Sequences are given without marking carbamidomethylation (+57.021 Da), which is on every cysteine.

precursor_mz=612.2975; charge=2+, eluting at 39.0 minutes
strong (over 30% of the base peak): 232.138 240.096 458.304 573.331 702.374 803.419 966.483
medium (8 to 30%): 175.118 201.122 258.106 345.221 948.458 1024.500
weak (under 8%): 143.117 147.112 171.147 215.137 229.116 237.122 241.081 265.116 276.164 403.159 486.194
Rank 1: EQYTEDLLGR (prob. 0.99)
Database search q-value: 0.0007
Residues the ladder does not order: E1-Q2
What each peak is: y1 = 175.118 | y2 = 232.138 | y3 = 345.221 | y4 = 458.304 | y5 = 573.331 | y6 = 702.374 | y7 = 803.419 | y8 = 966.483 | b2 = 258.106 | b2-H2O = 240.096 | b2-NH3 = 241.081 | b3-H2O = 403.159 | internal-DL-CO = 201.122 | internal-DL = 229.116 | internal-YT-CO = 237.122 | internal-YT = 265.116

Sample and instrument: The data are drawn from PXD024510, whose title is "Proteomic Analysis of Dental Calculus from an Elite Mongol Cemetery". Digestion protease: trypsin. MS instrument: Q Exactive.